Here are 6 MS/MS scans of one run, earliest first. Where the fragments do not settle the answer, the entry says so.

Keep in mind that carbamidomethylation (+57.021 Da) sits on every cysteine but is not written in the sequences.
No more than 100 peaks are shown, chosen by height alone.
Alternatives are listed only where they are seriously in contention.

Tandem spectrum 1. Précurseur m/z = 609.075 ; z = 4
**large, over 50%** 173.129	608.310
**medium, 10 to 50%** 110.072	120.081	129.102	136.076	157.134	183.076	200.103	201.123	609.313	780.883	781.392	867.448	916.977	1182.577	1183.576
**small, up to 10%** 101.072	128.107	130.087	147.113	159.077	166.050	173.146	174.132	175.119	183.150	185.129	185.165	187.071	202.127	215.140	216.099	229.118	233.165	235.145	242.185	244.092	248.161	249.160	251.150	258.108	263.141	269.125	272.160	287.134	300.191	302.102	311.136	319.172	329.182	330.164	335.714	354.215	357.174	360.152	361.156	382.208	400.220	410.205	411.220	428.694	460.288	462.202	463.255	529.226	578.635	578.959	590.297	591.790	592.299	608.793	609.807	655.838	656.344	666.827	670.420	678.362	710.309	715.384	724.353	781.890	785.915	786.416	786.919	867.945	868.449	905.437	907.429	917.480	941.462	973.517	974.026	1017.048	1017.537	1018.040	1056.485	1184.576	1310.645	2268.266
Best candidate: SIAQSIVYFLKPGSSAHEQLEK as its M+1 isotope - high
Modifications: none
Peak identities: 101.07 (imm(Q)) | 110.07 (imm(H)) | 120.08 (imm(F)) | 129.10 (y1-H2O) | 130.09 (y1-NH3) | 136.08 (imm(Y)) | 147.11 (y1) | 157.13 (int. IA-CO) | 159.08 (int. SA) | 173.13 (a2) | 174.13 (a2 13C) | 185.13 (int. IA) | 200.10 (int. AQ) | 201.12 (b2) | 202.13 (b2 13C) | 216.10 (int. QS) | 235.15 (int. VY-CO) | 242.19 (int. LK) | 258.11 (int. EQ) | 263.14 (int. VY) | 269.13 (int. AQS-H2O) | 272.16 (b3) | 287.13 (int. AQS) | 300.19 (int. SIV) | 311.14 (int. YF) | 329.18 (int. QSI) | 382.21 (b4-H2O) | 400.22 (b4) | 410.21 (int. VYF) | 463.26 (int. SIVY) | 578.64 (y15+++) | 591.79 (y11++) | 655.84 (y12++) | 656.34 (y12++ 13C) | 678.36 (y18+++) | 785.92 (y14++) | 786.42 (y14++ 13C) | 786.92 (y14++ 13C2) | 867.45 (y15++) | 867.95 (y15++ 13C) | 868.45 (y15++ 13C2) | 916.98 (y16++) | 917.48 (y16++ 13C) | 941.46 (y8) | 973.52 (y17++) | 974.03 (y17++ 13C) | 1017.05 (y18++) | 1182.58 (y11) | 1183.58 (y11 13C) | 1184.58 (y11 13C2)

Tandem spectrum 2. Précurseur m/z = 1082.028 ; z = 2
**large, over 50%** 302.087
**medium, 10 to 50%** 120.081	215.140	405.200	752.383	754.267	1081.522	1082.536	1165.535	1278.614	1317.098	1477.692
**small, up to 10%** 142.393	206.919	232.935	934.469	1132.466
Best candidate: VLSANAEAQLNIECLMEEK as its M+1 isotope - low
Peak identities: 405.20 (y3) | 1081.52 (parent++) | 1165.54 (y9) | 1278.61 (y10) | 1477.69 (y12)

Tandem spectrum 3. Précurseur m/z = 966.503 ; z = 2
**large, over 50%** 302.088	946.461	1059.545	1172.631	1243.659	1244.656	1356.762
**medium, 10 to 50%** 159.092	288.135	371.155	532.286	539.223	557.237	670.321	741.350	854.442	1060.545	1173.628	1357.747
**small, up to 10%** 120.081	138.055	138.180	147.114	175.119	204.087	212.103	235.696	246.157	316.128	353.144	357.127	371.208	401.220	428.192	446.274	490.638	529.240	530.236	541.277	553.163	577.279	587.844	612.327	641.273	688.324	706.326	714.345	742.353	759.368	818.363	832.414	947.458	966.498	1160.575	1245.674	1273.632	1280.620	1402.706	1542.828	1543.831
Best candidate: ESATWLAIINQEESLAR as its M+1 isotope - high
Modifications: none
Peak identities: 159.09 (imm(W)) | 175.12 (y1) | 246.16 (y2) | 288.14 (int. TW) | 371.16 (b4-H2O) | 371.21 (int. WLA) | 401.22 (int. TWL) | 446.27 (y4) | 557.24 (b5-H2O) | 670.32 (b6-H2O) | 688.32 (b6) | 759.37 (b7) | 832.41 (y7) | 854.44 (b8-H2O) | 946.46 (y8) | 947.46 (y8 13C) | 1059.55 (y9) | 1060.55 (y9 13C) | 1172.63 (y10) | 1173.63 (y10 13C) | 1243.66 (y11) | 1244.66 (y11 13C) | 1356.76 (y12) | 1542.83 (y13) | 1543.83 (y13 13C)

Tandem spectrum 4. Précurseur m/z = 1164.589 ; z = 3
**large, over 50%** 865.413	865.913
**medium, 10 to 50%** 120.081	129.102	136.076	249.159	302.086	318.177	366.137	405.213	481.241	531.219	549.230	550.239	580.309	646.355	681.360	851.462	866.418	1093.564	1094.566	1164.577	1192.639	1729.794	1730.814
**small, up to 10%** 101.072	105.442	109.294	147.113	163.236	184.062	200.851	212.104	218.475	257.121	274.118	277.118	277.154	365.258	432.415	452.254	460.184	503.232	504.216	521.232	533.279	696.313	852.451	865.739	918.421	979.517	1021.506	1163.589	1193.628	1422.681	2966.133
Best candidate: YLQQLVM[Oxidation]ESLGKEFDLDGNTVNQGLTVYGNK as its M+2 isotope - fairly high
Modifications: oxidation on M7
Peak identities: 101.07 (imm(Q)) | 120.08 (imm(F)) | 129.10 (y1-H2O) | 136.08 (imm(Y)) | 147.11 (y1) | 249.16 (a2) | 277.15 (b2) | 318.18 (y3) | 405.21 (b3) | 481.24 (y4) | 533.28 (b4) | 580.31 (y5) | 646.36 (b5) | 681.36 (y6) | 851.46 (y8) | 979.52 (y9) | 1021.51 (b8) | 1093.56 (y10) | 1094.57 (y10 13C) | 1192.64 (y11) | 1422.68 (y26++)

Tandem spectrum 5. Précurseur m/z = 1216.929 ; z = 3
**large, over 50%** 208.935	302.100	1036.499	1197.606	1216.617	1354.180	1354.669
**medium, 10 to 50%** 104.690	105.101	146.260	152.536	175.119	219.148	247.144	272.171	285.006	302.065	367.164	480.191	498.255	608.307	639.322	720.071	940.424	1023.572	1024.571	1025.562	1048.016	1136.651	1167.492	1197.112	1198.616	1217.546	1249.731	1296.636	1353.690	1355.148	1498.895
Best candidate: FVVDFMNSPESPMSQSGNDDLVIIGGGHAATLALR as its M+3 isotope - very low or FVVDFMNSPESPMSQSGN[Deamidated]DDLVIIGGGHAATLALR as its M+2 isotope - very low or FVVDFMNSPESPMSQ[Deamidated]SGNDDLVIIGGGHAATLALR as its M+2 isotope - very low
Peak identities, assuming the first: 175.12 (y1) | 219.15 (a2) | 247.14 (b2) | 480.19 (int. FMNS) | 608.31 (b5) | 940.42 (b8) | 1023.57 (y11) | 1024.57 (y11 13C) | 1136.65 (y12) | 1197.11 (y24++) | 1197.61 (y24++ 13C) | 1249.73 (y13) | 1296.64 (y26-NH3++) | 1353.69 (y27++) | 1354.18 (y27++ 13C)

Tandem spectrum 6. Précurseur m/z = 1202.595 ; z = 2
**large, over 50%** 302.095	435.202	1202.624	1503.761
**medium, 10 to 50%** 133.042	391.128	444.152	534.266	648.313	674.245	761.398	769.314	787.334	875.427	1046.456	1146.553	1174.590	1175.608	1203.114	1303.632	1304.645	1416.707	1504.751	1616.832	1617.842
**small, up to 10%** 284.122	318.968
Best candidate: TECPDALLSLEWLNLNVCQK as its M+1 isotope - high
Modifications: only the fixed ones
Peak identities: 133.04 (imm(C(cam))) | 284.12 (int. PDA) | 391.13 (b3) | 435.20 (y3) | 444.15 (int. CPDA) | 534.27 (y4) | 648.31 (y5) | 674.25 (b6) | 761.40 (y6) | 769.31 (b7-H2O) | 787.33 (b7) | 875.43 (y7) | 1174.59 (y9) | 1303.63 (y10) | 1304.65 (y10 13C) | 1416.71 (y11) | 1503.76 (y12) | 1616.83 (y13) | 1617.84 (y13 13C)

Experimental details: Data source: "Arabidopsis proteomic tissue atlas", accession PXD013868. The biological material was derived from Arabidopsis thaliana. Tissues homogenized, trypsin digested; full proteome fractionated by hydrophilic strong anion exchange (24 fractions), phosphopeptides IMAC-enriched and basic RP fractionated; native SEC (Superose 6, 80 fractions); DDA on Q Exactive HF. Conditions of this sample: strain: Columbia-0; genotype: wild type. The proteins had been digested by trypsin. Data were collected with HCD fragmentation on Q Exactive HF.